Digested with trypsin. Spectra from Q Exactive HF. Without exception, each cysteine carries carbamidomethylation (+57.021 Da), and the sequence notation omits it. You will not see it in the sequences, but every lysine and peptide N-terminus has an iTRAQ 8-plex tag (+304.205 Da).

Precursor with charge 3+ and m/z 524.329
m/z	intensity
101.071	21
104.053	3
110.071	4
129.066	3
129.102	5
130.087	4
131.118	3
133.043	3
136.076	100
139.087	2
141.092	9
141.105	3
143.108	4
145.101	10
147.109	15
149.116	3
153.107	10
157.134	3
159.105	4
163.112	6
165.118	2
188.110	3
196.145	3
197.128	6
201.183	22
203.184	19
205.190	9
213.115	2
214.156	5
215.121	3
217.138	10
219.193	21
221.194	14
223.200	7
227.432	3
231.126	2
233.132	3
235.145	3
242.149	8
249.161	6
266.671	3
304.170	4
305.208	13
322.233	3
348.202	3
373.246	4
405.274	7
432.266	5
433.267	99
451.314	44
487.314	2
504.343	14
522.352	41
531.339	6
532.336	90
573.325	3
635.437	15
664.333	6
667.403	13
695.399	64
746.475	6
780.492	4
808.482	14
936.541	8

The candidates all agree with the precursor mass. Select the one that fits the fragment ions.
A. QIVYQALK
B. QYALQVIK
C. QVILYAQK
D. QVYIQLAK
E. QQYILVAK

QVYIQLAK, option D. Matched b and y ions by option: 5 for A, 2 for B, 3 for C, 8 for D and 3 for E.

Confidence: very high
What each peak is:
imm(Q)	101.071
imm(Y)	136.076
int(IQ-CO)	214.156
int(IQ)	242.149
whole tag	305.208
a1	405.274
b1	433.267
y1	451.314
a2	504.343
y2	522.352
b2	532.336
y3	635.437
a3	667.403
b3	695.399
a4	780.492
b4	808.482
b5	936.541